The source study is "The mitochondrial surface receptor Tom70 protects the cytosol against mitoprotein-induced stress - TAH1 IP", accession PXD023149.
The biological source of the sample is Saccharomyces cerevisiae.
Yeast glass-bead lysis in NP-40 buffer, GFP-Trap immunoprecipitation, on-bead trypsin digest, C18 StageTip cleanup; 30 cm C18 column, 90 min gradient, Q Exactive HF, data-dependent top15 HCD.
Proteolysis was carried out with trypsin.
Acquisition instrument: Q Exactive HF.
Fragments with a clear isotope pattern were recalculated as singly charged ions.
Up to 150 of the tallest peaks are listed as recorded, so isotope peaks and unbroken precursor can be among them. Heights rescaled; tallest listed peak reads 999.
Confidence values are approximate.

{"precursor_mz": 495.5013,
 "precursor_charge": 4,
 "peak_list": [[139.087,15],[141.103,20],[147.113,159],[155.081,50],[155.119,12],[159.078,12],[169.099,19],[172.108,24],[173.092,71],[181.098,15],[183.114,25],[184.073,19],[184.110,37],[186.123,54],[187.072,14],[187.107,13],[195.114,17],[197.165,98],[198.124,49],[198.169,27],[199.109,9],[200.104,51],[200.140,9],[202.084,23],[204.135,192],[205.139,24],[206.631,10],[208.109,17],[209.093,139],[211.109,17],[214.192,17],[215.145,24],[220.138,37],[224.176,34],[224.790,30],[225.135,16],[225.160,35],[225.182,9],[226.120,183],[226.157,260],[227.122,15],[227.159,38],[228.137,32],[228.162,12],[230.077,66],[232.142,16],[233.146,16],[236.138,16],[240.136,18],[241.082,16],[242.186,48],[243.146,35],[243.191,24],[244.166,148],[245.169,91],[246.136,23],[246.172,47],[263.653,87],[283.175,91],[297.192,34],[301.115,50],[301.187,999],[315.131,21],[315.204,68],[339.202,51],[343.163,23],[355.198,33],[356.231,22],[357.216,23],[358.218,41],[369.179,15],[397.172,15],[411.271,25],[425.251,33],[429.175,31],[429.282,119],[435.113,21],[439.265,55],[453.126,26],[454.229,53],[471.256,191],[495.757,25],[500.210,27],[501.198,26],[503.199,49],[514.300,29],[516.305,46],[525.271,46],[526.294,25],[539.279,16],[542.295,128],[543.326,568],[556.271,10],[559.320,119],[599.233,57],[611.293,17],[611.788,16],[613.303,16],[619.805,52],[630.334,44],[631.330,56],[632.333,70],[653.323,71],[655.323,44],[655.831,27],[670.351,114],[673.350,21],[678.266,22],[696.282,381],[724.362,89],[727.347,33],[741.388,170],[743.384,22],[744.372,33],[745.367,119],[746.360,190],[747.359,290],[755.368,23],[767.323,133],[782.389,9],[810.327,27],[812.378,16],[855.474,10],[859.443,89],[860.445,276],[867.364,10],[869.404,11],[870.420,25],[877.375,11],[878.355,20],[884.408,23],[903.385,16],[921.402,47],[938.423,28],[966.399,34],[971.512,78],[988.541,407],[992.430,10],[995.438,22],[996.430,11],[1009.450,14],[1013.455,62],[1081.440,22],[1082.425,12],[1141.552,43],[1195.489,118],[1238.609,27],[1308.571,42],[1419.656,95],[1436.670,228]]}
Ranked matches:
#1 KLNDAQAPKEEDNN[Ammonia-loss]KPGK [tentative, 60%]
#2 KLNDAQAPKEEDN[Ammonia-loss]NKPGK [doubtful, 10%]
#3 other [doubtful, 30%]
Observed mass: 1977.976 Da
Ions assigned under the best match: y1 at 147.113 | y2-H2O at 186.123 | y2-NH3 at 187.107 | y2 at 204.135 | y2 13C at 205.139 | y4-NH3++ at 206.631 | a2 at 214.192 | y4++ at 215.145 | b2-H2O at 224.176 | b2-NH3 at 225.160 | b2 at 242.186 | y5++ at 263.653 | y3-H2O at 283.175 | int. APK at 297.192 | int. NDA at 301.115 | y3 at 301.187 | int. DAQ at 315.131 | b3-NH3 at 339.202 | int. LND at 343.163 | int. PKE at 355.198 | b3 at 356.231 | y7-H2O++ at 369.179 | y4-H2O at 411.271 | int. QAPK at 425.251 | int. NDAQ at 429.175 | y4 at 429.282 | b4-NH3 at 454.229 | b4 at 471.256 | a5 at 514.300 | b5-NH3 at 525.271 | y5 at 526.294 | b5 at 542.295 | y11-NH3++ at 611.293 | y11++ at 619.805 | b6-NH3 at 653.323 | y12++ at 655.323 | b6 at 670.351 | b7-NH3 at 724.362 | b13++ at 727.347 | b7 at 741.388 | y14-NH3++ at 746.360 | y7 at 755.368 | y15++ at 812.378 | y16++ at 869.404 | y8 at 884.408 | y9-H2O at 995.438 | y9 at 1013.455 | y10 at 1141.552 | y11 at 1238.609 | b13-NH3 at 1436.670